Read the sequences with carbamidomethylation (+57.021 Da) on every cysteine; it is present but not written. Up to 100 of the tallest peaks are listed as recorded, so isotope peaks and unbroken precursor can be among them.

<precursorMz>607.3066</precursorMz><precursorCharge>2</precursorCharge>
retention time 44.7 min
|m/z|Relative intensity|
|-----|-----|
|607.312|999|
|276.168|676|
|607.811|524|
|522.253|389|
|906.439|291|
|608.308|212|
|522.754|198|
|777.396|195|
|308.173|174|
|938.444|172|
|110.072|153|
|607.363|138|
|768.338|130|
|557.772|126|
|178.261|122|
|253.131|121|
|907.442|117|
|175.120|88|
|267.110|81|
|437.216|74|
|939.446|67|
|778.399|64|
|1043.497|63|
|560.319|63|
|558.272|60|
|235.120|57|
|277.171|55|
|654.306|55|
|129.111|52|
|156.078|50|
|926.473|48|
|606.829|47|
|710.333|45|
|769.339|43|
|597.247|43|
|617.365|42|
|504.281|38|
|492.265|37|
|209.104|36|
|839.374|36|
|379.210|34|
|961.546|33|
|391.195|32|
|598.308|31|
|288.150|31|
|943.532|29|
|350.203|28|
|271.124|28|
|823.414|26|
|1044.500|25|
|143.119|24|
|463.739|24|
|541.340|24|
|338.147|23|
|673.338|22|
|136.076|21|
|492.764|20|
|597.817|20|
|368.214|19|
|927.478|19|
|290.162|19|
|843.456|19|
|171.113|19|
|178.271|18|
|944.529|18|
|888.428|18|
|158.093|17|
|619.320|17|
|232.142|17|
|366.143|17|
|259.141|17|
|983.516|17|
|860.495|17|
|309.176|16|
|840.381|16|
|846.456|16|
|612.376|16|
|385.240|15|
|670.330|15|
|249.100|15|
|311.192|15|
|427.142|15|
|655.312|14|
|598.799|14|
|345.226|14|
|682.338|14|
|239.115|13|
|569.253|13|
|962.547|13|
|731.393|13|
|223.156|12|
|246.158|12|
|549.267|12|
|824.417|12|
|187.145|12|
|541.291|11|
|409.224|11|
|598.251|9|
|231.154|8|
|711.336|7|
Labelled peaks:
- y2, 276.168
- y8^2+, 522.253
- y7, 906.439
- y8^2+ M+1, 522.754
- y6, 777.396
- b3, 308.173
- b8, 938.444
- imm. H, 110.072
- y9^2+, 557.772
- y7 M+1, 907.442
- y1, 175.120
- int(HE), 267.110
- b4, 437.216
- b8 M+1, 939.446
- y6 M+1, 778.399
- y8, 1043.497
- y9^2+ M+1, 558.272
- y2 M+1, 277.171
- b6, 710.333
- b5, 597.247
- y5, 617.365
- y4, 504.281
- int(AH), 209.104
- y3, 391.195
- b7, 823.414
- y8 M+1, 1044.500
- a2, 143.119
- int(AHE), 338.147
- b3-H2O, 290.162
- b2, 171.113
- y7-H2O, 888.428
- y1-NH3, 158.093
- y2-NH3, 259.141
- b3 M+1, 309.176
- int(HE-H2O), 249.100
- int(HEC), 427.142
- precursor-NH3^2+, 598.799
- a6, 682.338
- int(HE-CO), 239.115
- a5, 569.253
- b7 M+1, 824.417
- a4, 409.224
- b5 M+1, 598.251
- b6 M+1, 711.336
Ranking:
1) VAHECIIDTR [firm]
Modifications: only the fixed ones
Elemental formula: C50H84N16O17S
Monoisotopic mass: 1212.5921 Da
Precursor mass error: +5.4 ppm
Source protein: Glycine dehydrogenase (decarboxylating) (gcvP, Q2K813)
Residues: 802-811
Measured neutral mass: 1212.599 Da

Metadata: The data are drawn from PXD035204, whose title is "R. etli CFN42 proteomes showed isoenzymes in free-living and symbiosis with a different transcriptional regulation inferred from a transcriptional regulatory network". The sample was taken from Rhizobium etli CFN 42. Recorded for this sample: strain: CFN42; material: bacteroids from root nodules; setting: symbiosis with Phaseolus vulgaris; time: 18 days post-inoculation. Peptides were produced with trypsin as the protease. Instrument used: LTQ. Fragmentation used: HCD.